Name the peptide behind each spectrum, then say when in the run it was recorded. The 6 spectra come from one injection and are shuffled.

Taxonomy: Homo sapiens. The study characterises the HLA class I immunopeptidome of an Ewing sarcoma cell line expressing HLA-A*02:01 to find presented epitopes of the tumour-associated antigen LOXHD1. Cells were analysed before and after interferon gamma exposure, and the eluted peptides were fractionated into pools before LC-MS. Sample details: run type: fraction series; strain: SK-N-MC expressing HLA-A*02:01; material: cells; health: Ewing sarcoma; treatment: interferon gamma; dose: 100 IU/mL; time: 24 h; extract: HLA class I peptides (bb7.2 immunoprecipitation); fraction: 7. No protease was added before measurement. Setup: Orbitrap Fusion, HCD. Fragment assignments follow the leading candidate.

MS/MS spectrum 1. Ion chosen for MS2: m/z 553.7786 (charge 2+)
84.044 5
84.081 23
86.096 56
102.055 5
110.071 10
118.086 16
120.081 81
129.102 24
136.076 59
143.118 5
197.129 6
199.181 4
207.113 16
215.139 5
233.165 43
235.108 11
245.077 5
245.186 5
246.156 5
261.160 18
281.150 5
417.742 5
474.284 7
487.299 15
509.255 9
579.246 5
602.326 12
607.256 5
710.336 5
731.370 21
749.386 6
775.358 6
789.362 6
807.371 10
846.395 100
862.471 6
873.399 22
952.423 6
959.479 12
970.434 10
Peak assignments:
246.156: y2 +RA
487.299: y4 +QL
602.326: y5 +D
731.370: y6 +E
846.395: y7 +D
959.479: y8 +L
261.160: b2 +FL
509.255: b8 2+
233.165: a2
245.077: internal DE
84.044: immonium E-H2O
86.096: immonium L/I
102.055: immonium E
120.081: immonium F
Best candidate: FLDEDQLRA
Assignment confidence: almost certain
Recorded at 56.7 min

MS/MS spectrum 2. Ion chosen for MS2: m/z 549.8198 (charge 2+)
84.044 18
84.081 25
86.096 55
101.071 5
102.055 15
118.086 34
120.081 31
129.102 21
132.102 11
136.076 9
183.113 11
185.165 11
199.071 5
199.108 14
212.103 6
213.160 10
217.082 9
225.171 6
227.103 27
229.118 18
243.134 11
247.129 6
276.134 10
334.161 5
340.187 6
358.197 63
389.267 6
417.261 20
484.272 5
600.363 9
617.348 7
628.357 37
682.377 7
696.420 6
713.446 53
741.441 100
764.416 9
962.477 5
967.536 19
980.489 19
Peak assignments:
132.102: y1 +L
358.197: y3 +PE
682.377: y6 +PNL
417.261: b3 +RLF
628.357: b5 +PN
741.441: b6 +L
967.536: b8 +PE
484.272: b8 2+
243.134: y2-H2O
340.187: y3-H2O
389.267: a3
600.363: a5
713.446: a6
199.108: internal PE-CO
212.103: internal PN
227.103: internal PE
84.044: immonium E-H2O
86.096: immonium L/I
102.055: immonium E
120.081: immonium F
Best candidate: RLFPNLPEL
Assignment confidence: highly likely
Recorded at 90.5 min

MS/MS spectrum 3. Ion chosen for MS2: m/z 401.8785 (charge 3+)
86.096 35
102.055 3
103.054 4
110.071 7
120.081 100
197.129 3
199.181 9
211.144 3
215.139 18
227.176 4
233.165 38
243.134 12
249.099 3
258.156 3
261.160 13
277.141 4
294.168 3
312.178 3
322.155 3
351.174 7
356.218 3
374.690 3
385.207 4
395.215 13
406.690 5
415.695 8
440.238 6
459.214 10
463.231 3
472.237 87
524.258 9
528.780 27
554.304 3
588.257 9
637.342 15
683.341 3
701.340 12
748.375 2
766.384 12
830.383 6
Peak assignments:
322.155: y2 +RM[Oxidation]
459.214: y3 +H
588.257: y4 +E
701.340: y5 +L
351.174: y5 2+
830.383: y6 +E
415.695: y6 2+
472.237: y7 2+ +L
528.780: y8 2+ +L
261.160: b2 +FL
258.156: y2-CH4SO
395.215: y3-CH4SO
524.258: y4-CH4SO
637.342: y5-CH4SO
766.384: y6-CH4SO
406.690: y6-H2O 2+
440.238: y7-CH4SO 2+
463.231: y7-H2O 2+
233.165: a2
199.181: internal LL-CO
215.139: internal LE-CO
227.176: internal LL
243.134: internal LE
294.168: internal HR
356.218: internal LLE
86.096: immonium L/I
102.055: immonium E
110.071: immonium H
120.081: immonium F
Best candidate: FLLELEHRM[Oxidation]
Assignment confidence: almost certain
Recorded at 58.4 min

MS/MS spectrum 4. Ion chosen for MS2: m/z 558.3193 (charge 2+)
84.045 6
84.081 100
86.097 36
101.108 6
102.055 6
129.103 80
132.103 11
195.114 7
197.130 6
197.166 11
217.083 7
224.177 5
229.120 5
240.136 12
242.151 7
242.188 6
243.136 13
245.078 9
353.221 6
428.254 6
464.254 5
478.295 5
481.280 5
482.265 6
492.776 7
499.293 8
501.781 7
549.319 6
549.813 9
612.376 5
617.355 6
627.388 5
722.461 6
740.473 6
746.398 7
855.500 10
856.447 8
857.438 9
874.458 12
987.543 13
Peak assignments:
132.103: y1 +L
617.355: y5
746.398: y6 +E
874.458: y7 +Q
987.543: y8 +L
242.188: b2 +KL
499.293: b4 +QE
627.388: b5 +K
740.473: b6 +L
855.500: b7 +D
428.254: b7 2+
492.776: b8 2+ +E
243.136: y2-H2O
856.447: y7-H2O
857.438: y7-NH3
224.177: b2-H2O
353.221: b3-NH3
481.280: b4-H2O
482.265: b4-NH3
722.461: b6-H2O
101.108: a1
549.319: parent-H2O 2+
549.813: parent-NH3 2+
217.083: internal DE-CO
229.120: internal LD
242.151: internal LQ
245.078: internal DE
84.045: immonium E-H2O
84.081: immonium K-NH3
86.097: immonium L/I
102.055: immonium E
Best candidate: KLQEKLDEL
Assignment confidence: almost certain
Recorded at 42.6 min

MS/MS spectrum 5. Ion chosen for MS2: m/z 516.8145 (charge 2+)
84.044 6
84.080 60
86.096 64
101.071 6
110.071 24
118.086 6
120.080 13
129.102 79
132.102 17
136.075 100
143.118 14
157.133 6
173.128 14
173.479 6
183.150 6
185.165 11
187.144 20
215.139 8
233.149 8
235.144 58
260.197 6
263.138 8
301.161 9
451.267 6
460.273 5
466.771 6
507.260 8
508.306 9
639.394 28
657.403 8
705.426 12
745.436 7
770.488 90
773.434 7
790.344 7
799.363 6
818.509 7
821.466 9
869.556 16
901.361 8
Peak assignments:
132.102: y1 +L
260.197: y2 +K
770.488: y7
869.556: y8 +V
263.138: b2 +YV
773.434: b7
451.267: b8 2+ +K
235.144: a2
745.436: a7
508.306: parent-NH3 2+
301.161: internal GSR
84.080: immonium K-NH3
86.096: immonium L/I
136.075: immonium Y
Best candidate: YVGSRPIKL
Assignment confidence: almost certain
Recorded at 38.3 min

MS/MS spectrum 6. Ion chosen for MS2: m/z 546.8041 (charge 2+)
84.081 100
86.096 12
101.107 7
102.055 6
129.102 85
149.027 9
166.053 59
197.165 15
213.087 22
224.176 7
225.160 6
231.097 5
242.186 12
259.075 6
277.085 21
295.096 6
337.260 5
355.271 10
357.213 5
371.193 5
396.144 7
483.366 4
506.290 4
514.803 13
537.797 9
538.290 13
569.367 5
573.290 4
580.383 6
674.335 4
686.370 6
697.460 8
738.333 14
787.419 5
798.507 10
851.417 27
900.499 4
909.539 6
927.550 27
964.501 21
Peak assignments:
166.053: y1 +M[Oxidation]
295.096: y2 +E
396.144: y3 +T
738.333: y6 +KDV
851.417: y7 +I
964.501: y8 +L
242.186: b2 +KL
355.271: b3 +I
483.366: b4 +K
697.460: b6 +DV
798.507: b7 +T
927.550: b8 +E
231.097: y2-CH4SO
277.085: y2-H2O
674.335: y6-CH4SO
787.419: y7-CH4SO
900.499: y8-CH4SO
224.176: b2-H2O
225.160: b2-NH3
337.260: b3-H2O
580.383: b5-H2O
909.539: b8-H2O
101.107: a1
514.803: parent-CH4SO 2+
537.797: parent-H2O 2+
538.290: parent-NH3 2+
357.213: internal IKD
84.081: immonium K-NH3
86.096: immonium L/I
102.055: immonium E
Best candidate: KLIKDVTEM[Oxidation]
Assignment confidence: almost certain
Recorded at 31.6 min